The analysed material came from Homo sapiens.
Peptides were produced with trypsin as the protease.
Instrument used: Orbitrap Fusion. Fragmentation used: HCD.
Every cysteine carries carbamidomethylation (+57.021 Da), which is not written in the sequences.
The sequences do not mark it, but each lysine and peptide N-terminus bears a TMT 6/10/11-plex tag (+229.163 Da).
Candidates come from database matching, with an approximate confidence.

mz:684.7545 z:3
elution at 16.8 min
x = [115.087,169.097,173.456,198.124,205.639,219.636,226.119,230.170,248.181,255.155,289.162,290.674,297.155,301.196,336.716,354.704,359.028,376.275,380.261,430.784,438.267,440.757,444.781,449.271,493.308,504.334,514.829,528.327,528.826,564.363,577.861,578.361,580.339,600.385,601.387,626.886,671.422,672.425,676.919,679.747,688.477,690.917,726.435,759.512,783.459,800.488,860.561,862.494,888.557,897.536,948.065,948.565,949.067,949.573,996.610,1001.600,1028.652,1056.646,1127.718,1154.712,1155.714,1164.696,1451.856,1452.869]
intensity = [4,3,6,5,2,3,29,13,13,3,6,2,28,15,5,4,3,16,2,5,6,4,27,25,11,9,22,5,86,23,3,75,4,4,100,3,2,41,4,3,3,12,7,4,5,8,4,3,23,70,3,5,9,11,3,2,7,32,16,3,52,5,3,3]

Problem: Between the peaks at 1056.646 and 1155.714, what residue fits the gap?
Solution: The gap is 99.068, which matches valine (V), residue mass 99.068.

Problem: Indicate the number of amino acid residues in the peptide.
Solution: Residues: 13.

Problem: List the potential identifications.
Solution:
  TKAEPAVPQAPQK | secure

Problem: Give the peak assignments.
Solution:
169.097,internal PA
198.124,internal PQ-CO
226.119,internal PQ
230.170,intact tag
297.155,internal PQA
301.196,y3^2
336.716,y4^2
376.275,y1
380.261,b3^2
440.757,y6-NH3^2
444.781,b4^2
449.271,y6^2
493.308,b5^2
504.334,y2
528.826,b6^2
578.361,b7^2
601.387,y3
626.886,b8^2
672.425,y4
688.477,b2
690.917,b9^2
726.435,b10^2
759.512,b3
783.459,y5-NH3
800.488,y5
860.561,a4
888.557,b4
897.536,y6
996.610,y7
1028.652,a6
1056.646,b6
1127.718,a7
1155.714,b7
1164.696,y9
1451.856,b10
1452.869,b10 13C

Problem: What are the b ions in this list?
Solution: b2, b3, b4, b5, b6, b7, b8, b9 and b10.

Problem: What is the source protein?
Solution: Myosin light chain 6B (MYL6B, P14649), residues 34 to 46.

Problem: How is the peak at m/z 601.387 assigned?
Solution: mz=601.387; ion=y3; description=the last 3 residues (PQK), charge 1+

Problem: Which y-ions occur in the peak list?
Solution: y1, y2, y3, y4, y5, y6, y7 and y9.